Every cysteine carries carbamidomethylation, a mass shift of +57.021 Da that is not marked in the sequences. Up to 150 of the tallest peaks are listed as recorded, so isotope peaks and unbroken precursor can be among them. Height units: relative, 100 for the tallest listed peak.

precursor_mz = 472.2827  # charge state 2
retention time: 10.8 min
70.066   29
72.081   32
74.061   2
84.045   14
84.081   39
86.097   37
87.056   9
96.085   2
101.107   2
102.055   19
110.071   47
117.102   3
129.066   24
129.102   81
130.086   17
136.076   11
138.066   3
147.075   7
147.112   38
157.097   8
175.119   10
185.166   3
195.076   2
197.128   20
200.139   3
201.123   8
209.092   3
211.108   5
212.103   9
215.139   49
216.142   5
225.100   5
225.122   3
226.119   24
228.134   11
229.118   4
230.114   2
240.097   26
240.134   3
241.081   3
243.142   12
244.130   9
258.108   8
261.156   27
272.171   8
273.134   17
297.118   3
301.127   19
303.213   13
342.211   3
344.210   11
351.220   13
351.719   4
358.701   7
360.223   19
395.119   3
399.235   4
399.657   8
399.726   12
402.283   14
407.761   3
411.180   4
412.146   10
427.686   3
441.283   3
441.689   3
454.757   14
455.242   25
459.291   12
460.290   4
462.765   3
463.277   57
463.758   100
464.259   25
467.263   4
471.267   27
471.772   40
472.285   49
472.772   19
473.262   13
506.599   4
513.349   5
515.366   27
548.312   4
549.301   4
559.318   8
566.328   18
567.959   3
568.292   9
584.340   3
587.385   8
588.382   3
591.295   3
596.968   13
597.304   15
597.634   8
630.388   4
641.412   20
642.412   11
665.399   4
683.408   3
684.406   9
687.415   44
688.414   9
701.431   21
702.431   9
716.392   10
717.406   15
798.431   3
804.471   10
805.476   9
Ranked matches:
  EINKVVNK, probability 0.99
Modified residues: none
Calculated mass: 942.5498 Da
Mass error: +1.1 ppm
Matched intensity: 41%
Cleavages seen: 7 of 7
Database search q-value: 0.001
Species: Nasonia vitripennis
Neutral mass: 942.551 Da
Explained peaks: 72.081 is Imm-V, 84.045 is Imm-E-H2O, 84.081 is Imm-K-NH3, 86.097 is Imm-L/I, 87.056 is Imm-N, 101.107 is Imm-K, 102.055 is a1, 129.102 is y1-H2O, 130.086 is y1-NH3, 147.112 is y1, 215.139 is a2, 216.142 is a2 M+1, 225.122 is b2-H2O, 243.142 is b4++, 244.130 is y2-NH3, 261.156 is y2, 342.211 is b6++, 351.220 is y6++, 351.719 is y6++ M+1, 360.223 is y3, 399.235 is b7++, 407.761 is y7++, 441.283 is y4-H2O, 459.291 is y4, 460.290 is y4 M+1, 463.277 is precursor-H2O++, 467.263 is b4-H2O, 472.285 is precursor++, 566.328 is b5-H2O, 584.340 is b5, 587.385 is y5, 665.399 is b6-H2O, 683.408 is b6, 684.406 is y6-NH3, 701.431 is y6, 702.431 is y6 M+1

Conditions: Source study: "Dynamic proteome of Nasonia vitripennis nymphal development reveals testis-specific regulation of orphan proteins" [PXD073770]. Sampled organism(s): Nasonia vitripennis. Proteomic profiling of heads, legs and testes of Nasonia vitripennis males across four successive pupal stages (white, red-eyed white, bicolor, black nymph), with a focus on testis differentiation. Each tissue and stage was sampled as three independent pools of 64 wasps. Peptides were generated by digestion with trypsin. The peptides were measured on Q Exactive HF.